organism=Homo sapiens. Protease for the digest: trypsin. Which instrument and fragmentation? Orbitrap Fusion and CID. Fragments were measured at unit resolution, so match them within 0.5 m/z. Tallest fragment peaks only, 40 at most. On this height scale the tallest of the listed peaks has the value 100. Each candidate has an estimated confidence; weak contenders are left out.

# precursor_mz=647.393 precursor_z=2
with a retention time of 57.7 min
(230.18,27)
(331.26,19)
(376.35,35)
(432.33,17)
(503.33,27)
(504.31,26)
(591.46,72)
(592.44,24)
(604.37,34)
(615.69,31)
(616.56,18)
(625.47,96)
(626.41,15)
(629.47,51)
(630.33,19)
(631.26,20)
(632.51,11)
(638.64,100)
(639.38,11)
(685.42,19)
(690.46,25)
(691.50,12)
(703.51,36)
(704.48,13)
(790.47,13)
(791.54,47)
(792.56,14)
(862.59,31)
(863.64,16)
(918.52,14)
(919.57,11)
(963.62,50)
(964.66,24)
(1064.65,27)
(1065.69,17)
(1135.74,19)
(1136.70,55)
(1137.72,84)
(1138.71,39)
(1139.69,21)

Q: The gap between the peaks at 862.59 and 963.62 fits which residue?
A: The distance between the peaks is 101.03, which fits the residue mass of threonine (T), 101.05.

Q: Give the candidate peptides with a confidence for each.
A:
  (tmt)-TTATVSQK(tmt), 99%

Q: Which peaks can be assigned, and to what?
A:
y1	376.35
y3	591.46
y4	690.46
y5	791.54
y6	862.59
y7	963.62
b1	331.26
b2	432.33
b3	503.33
b4	604.37
b5	703.51
b6	790.47
b7	918.52
b5-H2O	685.42
precursor-H2O^2+	638.64
precursor-NH3^2+	639.38
y3 13C	592.44
y4 13C	691.50
b5 13C	704.48
y5 13C	792.56
y6 13C	863.64
y7 13C	964.66